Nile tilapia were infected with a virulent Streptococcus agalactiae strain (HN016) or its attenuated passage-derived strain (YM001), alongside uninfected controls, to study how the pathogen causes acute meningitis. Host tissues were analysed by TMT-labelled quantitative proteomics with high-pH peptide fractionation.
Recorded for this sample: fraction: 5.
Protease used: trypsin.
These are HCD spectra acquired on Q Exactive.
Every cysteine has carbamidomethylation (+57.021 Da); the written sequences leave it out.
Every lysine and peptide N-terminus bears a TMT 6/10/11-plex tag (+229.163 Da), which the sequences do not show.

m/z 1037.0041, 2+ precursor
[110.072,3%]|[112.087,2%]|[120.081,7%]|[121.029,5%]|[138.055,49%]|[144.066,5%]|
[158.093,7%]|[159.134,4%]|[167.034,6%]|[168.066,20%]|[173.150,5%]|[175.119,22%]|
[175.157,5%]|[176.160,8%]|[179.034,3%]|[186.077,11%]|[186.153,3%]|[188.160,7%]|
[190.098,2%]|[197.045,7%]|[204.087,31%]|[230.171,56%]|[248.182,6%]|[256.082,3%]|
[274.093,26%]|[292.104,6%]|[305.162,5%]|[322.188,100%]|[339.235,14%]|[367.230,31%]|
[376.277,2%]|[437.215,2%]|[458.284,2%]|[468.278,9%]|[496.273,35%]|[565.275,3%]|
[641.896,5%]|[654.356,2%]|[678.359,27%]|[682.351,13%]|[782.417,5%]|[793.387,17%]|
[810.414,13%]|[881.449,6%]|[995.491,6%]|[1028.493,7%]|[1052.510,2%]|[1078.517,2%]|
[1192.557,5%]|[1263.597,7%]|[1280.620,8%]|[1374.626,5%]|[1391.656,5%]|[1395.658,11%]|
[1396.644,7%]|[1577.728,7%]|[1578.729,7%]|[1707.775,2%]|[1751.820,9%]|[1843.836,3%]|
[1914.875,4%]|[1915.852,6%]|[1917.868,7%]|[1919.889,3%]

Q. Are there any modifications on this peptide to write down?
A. No.

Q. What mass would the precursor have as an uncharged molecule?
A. Neutral mass: 2071.994 Da; formula: (m/z − 1.00728) × 2.

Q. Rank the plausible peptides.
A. HEWQANGLDDIQDFR, probability 99%

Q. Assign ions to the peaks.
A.
H immonium: 110.072
R-NH3 immonium: 112.087
F immonium: 120.081
y1-NH3: 158.093
y1: 175.119
cleaved tag: 230.171
y2-NH3: 305.162
y2: 322.188
a1: 339.235
b1: 367.230
y3: 437.215
a2: 468.278
b2: 496.273
y4: 565.275
a3: 654.356
y5: 678.359
b3: 682.351
a4: 782.417
y6: 793.387
b4: 810.414
b5: 881.449
b6: 995.491
precursor-NH3^2: 1028.493
b7: 1052.510
y9: 1078.517
y10: 1192.557
y11: 1263.597
b9: 1280.620
y12-NH3: 1374.626
y12: 1391.656
b10: 1395.658
y13: 1577.728
y13 iso1: 1578.729
b13: 1751.820

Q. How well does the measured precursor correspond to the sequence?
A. The calculated m/z equals 1037.0030; accordingly, the error equals +1.1 ppm.

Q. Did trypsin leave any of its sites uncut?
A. Missed cleavages: none.

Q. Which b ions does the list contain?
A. b1, b2, b3, b4, b5, b6, b7, b9, b10 and b13.

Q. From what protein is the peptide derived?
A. Cofilin 1 (CFL2, A0A669DCD8), residues 133 to 147.